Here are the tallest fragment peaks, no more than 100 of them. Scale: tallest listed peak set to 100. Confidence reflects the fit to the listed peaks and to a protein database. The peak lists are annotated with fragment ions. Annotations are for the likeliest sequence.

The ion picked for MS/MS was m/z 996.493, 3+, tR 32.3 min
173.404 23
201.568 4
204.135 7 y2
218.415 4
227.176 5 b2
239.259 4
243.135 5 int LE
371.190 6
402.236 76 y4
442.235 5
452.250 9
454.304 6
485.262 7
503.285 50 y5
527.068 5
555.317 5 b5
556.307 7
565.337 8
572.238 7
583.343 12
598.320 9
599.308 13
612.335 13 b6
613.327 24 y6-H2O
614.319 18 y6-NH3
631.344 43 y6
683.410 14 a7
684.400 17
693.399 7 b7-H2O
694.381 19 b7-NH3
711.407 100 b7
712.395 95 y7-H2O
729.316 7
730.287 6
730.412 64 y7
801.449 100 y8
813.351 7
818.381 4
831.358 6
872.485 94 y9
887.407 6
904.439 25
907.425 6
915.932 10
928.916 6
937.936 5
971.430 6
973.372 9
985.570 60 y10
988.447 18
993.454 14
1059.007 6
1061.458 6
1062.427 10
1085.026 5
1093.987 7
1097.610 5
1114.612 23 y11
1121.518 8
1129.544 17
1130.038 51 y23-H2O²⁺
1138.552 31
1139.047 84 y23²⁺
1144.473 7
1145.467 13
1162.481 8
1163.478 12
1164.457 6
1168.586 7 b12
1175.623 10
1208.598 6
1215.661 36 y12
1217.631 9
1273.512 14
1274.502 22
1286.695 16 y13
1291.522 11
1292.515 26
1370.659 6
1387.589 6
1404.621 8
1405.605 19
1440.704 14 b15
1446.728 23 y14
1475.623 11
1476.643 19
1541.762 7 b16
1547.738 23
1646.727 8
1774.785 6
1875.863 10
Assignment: LLEQAGVPSSN[Deamidated]ANSATC[Carbamidomethyl]ATELAAVQTPTGK - 0.80; else LLEQAGVPSSNAN[Deamidated]SATC[Carbamidomethyl]ATELAAVQTPTGK - 0.10
The site of the modification is ambiguous.
Source protein: Uncharacterized protein (FEAC_24340, A0A0D8FRA0) | Taxon: Ferrimicrobium acidiphilum | Observed mass: 2986.457 Da

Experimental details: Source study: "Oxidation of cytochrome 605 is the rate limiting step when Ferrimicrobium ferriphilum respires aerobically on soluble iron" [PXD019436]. Taxonomy: Ferrimicrobium acidiphilum DSM 19497. The study asks which respiratory proteins let the acidophilic actinobacterium Ferrimicrobium acidiphilum oxidise extracellular ferrous iron, combining in situ absorbance kinetics on intact cells with genomic and proteomic analysis. For the proteome, a single cell pellet was digested and fractionated offline into 12 fractions, each analysed by LC-MS/MS. Sample conditions: strain: DSM 19497; material: cells. Enzyme: trypsin. MS instrument: Orbitrap Fusion | fragmentation: HCD.